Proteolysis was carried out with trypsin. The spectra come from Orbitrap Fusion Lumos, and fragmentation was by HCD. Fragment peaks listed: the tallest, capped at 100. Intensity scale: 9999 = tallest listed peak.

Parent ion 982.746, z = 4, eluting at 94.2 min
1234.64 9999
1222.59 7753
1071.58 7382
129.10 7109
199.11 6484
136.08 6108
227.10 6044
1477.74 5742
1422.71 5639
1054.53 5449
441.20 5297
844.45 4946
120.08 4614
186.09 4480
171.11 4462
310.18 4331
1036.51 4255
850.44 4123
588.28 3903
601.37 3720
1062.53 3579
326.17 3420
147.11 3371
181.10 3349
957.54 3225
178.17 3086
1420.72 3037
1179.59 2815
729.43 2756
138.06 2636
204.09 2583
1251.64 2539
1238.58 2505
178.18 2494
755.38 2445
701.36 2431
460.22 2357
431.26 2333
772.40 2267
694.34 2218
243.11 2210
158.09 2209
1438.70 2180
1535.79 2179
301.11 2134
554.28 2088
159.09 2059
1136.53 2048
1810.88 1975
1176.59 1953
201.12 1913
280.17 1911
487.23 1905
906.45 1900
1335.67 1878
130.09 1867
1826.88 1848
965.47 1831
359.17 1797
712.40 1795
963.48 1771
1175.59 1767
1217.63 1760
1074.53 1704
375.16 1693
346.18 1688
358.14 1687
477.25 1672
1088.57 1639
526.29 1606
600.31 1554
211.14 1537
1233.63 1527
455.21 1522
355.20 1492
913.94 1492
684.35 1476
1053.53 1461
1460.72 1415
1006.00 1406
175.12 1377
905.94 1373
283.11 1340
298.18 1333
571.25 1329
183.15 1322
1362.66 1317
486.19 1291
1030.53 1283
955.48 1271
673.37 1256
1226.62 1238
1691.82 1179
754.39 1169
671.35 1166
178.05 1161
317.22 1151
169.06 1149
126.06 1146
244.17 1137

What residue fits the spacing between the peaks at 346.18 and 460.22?
Delta = 114.04; match: asparagine (N) (residue mass 114.04).

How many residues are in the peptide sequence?
The peptide is 35 residues long.

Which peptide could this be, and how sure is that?
TPFNQLASTKYPEVDLPTVGSM(ox)LSIWADRPSAEYK, probability 98%

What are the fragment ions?
1222.59	y10
129.10	y1-H2O
199.11	b2
136.08	imm(Y)
227.10	internal PE
1477.74	b13
1422.71	y12
441.20	internal PEVD
120.08	imm(F)
171.11	a2
310.18	y2
1036.51	y9
850.44	y7
588.28	b5
1062.53	y19^2+
326.17	internal PEV
147.11	y1
181.10	b2-H2O
1251.64	b11
755.38	b7-NH3
701.36	b6
460.22	b4
772.40	b7
694.34	y6
243.11	internal NQ
1535.79	y13
554.28	internal PEVDL
159.09	imm(W)
1176.59	y21^2+
201.12	internal TV
280.17	internal PTV-H2O
487.23	internal PFNQ
1335.67	y11
130.09	y1-NH3
1826.88	y16
965.47	y8
359.17	internal PFN
963.48	y17^2+
346.18	b3
1088.57	b10
600.31	internal PFNQL
211.14	internal LP
1233.63	b11-H2O
355.20	internal PTVG
913.94	y16^2+
1460.72	b13-NH3
298.18	internal PTV
571.25	b5-NH3
183.15	internal LP-CO
1030.53	y19-CH4SO^2+
673.37	a6
1691.82	b15
754.39	b7-H2O
671.35	internal PFNQLA
Further peaks fit a co-eluting peptide: NADGQGWYNLDQGLNGIK (2+, m/z 981.97): b2 186.09, b3 301.11, y3 317.22, b4 358.14, y4 431.26, b5 486.19, y6 601.37, y7 729.43, y8 844.45, y9 957.54, y10 1071.58, y11 1234.64, y12 1420.72